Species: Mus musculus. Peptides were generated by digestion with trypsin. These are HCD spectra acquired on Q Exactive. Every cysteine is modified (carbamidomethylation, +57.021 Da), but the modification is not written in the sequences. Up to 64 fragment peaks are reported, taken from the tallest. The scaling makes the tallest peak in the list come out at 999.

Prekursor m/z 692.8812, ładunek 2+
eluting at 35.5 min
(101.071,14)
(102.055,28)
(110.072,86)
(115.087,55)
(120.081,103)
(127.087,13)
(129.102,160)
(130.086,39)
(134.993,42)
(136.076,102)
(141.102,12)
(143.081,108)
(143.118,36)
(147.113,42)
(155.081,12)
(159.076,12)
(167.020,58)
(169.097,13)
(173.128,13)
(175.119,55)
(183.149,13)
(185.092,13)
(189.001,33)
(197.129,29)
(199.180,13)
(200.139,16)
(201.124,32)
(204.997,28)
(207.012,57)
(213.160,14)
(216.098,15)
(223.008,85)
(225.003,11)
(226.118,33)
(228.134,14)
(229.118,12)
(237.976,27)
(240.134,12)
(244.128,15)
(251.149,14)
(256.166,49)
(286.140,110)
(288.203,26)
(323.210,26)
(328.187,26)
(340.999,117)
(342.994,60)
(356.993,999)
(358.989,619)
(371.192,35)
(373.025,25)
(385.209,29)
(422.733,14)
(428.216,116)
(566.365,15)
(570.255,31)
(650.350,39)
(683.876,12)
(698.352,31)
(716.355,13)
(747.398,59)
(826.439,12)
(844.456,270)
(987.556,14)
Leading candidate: [Carbamyl]-VLDGIPPPYDKK
Estimated confidence: 90%
Modified residues: carbamylation on the N-terminus; Formula: C64H101N15O19; Monoisotopic mass: 1383.7398 Da; Precursor error: +5.8 ppm; Measured neutral mass: 1383.748 Da; Stretches of unproven order: P8-K11
Peak labels: 844.456 -> y7 | 129.102 -> y1-H2O | 428.216 -> b4 | 286.140 -> int. LDG | 143.081 -> b1 | 136.076 -> immonium Y | 747.398 -> y6 | 115.087 -> a1 | 256.166 -> b2 | 147.113 -> y1 | 650.350 -> y5 | 130.086 -> y1-NH3 | 371.192 -> b3 | 698.352 -> int. PPPYDK | 570.255 -> int. PPPYD | 422.733 -> y7 2+ | 683.876 -> prec-H2O 2+ | 826.439 -> y7-H2O